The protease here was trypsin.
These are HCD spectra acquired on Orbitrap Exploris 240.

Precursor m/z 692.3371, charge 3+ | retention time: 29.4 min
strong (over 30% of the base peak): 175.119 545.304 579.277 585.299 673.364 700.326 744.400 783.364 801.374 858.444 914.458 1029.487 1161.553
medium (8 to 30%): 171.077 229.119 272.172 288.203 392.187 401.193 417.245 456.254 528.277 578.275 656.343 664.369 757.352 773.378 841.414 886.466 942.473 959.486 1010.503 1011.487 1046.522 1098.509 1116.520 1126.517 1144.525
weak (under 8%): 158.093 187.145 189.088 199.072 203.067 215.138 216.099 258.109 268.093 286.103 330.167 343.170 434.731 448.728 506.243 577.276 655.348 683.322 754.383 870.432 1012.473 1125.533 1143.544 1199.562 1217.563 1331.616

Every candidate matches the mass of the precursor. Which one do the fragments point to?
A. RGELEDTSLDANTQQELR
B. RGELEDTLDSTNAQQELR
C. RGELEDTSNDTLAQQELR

(B)

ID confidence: 0.99
Ion assignments: b7 at 801.37; b6 at 700.33; b9 at 1029.49; y7 at 858.44; y6 at 744.40; y5 at 673.36; y4 at 545.30; y10 at 1161.55; b7-H2O at 783.36; y1 at 175.12; b8 at 914.46; b5 at 585.30; y2 at 288.20; y9 at 1046.52; y8 at 959.49; y3 at 417.25; a8 at 886.47; y10-NH3 at 1144.53; b10-H2O at 1098.51; b4 at 456.25; b10 at 1116.52; y7-NH3 at 841.41; y5-NH3 at 656.34; y4-NH3 at 528.28; b7-H2O++ at 392.19; b7++ at 401.19; a7 at 773.38; internal LD at 229.12; y8-NH3 at 942.47; internal ST-H2O at 171.08; b11-H2O at 1199.56; b3 at 343.17; internal DTL at 330.17; internal TN at 216.10; internal TL-CO at 187.15; y5-H2O at 655.35; b8-H2O++ at 448.73; internal ST at 189.09; b9-H2O++ at 506.24; internal TL at 215.14; y10-H2O at 1143.54; b11 at 1217.56; internal QE at 258.11; y1-NH3 at 158.09; internal DS at 203.07; b12 at 1331.62